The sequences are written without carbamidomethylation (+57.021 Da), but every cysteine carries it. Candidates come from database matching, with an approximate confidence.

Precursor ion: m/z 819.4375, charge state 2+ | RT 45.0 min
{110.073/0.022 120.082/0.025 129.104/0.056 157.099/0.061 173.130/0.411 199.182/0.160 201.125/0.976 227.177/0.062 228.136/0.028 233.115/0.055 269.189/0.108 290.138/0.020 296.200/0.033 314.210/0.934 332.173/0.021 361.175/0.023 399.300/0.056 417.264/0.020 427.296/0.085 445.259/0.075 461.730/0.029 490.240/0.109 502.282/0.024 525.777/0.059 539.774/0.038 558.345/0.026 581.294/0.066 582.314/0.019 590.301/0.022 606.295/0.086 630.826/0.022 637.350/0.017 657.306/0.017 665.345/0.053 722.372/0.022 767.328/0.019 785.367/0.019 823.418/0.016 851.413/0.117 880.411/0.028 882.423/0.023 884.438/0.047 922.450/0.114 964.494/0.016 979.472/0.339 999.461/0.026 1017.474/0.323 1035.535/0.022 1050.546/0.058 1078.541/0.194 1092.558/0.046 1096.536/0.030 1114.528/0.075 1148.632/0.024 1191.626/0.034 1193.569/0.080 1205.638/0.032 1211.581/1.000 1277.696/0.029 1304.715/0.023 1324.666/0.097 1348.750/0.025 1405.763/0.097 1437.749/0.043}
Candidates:
* TVIIPPHLGYGEAGVD	99%
Explained intensity: 74%; Neutral mass: 1636.860 Da; Residues whose order the peaks leave open: T1-V2, G9-E12, V15-D16
Explained peaks:
233.115 → y2
290.138 → y3
361.175 → y4
767.328 → y8
880.411 → y9
1017.474 → y10
1114.528 → y11
1211.581 → y12
606.295 → y12^2
1324.666 → y13
1437.749 → y14
201.125 → b2
314.210 → b3
427.296 → b4
1277.696 → b12
1348.750 → b13
1405.763 → b14
999.461 → y10-H2O
1193.569 → y12-H2O
296.200 → b3-H2O
173.130 → a2
399.300 → a4
129.104 → int GV-CO
157.099 → int GV
199.182 → int II-CO
227.177 → int II
228.136 → int AGV
332.173 → int PPH
445.259 → int IPPH
502.282 → int PPHLG
665.345 → int PPHLGY
110.073 → Imm-H

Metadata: The sample under study is from Homo sapiens. The method of fragmentation was HCD.